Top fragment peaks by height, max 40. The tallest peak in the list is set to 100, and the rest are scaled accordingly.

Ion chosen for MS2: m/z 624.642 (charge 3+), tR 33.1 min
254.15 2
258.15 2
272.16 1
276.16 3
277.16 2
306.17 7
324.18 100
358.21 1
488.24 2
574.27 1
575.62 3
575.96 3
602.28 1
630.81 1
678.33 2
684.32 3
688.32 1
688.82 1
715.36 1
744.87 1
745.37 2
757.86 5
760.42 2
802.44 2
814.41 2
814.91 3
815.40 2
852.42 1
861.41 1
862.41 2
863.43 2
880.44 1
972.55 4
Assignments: 276.16 y2+ +EK, 488.24 y4+ +PD, 602.28 y5+ +N, 715.36 y6+ +L, 852.42 y7+ +H, 684.32 y12++, 757.86 y13++ +F, 814.41 y14++ +L, 575.62 y15+++ +P, 358.21 b3+ +FPL, 863.43 b15++, 258.15 y2-H2O+, 575.96 y15+++ isotope, 814.91 y14++ isotope
Ranked matches:
* FPLFGDLTEHLNPDEK, probability 90%
Molecular formula: C86H126N20O27; Theoretical neutral mass: 1870.9101 Da; Explained intensity: 20%; Backbone bonds with an ion: 10 of 15; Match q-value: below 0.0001; Organism: Myxococcus xanthus; Precursor neutral mass: 1870.904 Da

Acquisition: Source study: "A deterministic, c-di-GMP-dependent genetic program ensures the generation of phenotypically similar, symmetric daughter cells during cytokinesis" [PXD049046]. The specimen is from Myxococcus xanthus. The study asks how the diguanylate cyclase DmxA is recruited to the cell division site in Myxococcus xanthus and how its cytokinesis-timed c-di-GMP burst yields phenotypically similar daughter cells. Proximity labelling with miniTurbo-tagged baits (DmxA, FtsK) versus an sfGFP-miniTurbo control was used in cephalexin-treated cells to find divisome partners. Experimental condition: material: cells; treatment: biotin 100 µM and cephalexin 35 µg/ml; time: 4 h; medium: 1% CTT liquid medium; extract: streptavidin enrichment of biotinylated proteins, on-bead tryptic digest. The protease used was trypsin. Spectra were acquired by HCD fragmentation; the instrument was Orbitrap Exploris 480.